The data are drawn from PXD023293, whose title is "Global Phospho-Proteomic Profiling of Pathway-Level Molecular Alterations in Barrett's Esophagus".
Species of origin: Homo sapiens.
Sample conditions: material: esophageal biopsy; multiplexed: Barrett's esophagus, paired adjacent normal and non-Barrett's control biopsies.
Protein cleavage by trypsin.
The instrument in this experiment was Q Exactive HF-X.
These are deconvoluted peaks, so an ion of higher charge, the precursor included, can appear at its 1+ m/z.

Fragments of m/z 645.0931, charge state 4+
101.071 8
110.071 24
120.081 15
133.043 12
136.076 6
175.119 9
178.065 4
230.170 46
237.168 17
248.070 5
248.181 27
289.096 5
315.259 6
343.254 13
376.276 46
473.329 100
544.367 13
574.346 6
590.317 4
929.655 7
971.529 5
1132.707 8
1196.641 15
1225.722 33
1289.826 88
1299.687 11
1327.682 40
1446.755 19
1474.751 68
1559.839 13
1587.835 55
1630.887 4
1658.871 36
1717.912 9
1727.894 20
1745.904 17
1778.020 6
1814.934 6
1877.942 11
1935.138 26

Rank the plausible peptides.
(tmt)-LSC(cam)PQRPQMFLASC(cam)QAPK(tmt)
Certainty: secure, 99%

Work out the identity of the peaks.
{"376.276": "y1", "473.329": "y2", "237.168": "y2^2+", "544.367": "y3", "343.254": "b1", "590.317": "b3", "971.529": "b6", "1196.641": "b8", "1327.682": "b9", "1474.751": "b10", "1587.835": "b11", "1658.871": "b12", "1745.904": "b13", "1727.894": "b13-18", "315.259": "a1", "1299.687": "a9", "1446.755": "a10", "1559.839": "a11", "1630.887": "a12", "1717.912": "a13", "248.070": "int SC(cam)", "289.096": "int C(cam)Q", "101.071": "imm. Q", "120.081": "imm. F", "133.043": "imm. C(cam)", "230.170": "intact tag"}

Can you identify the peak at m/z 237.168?
m/z 237.168 is due to y2^2+, that is, the last 2 residues (PK), charge 2+.

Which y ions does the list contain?
y1, y2 and y3.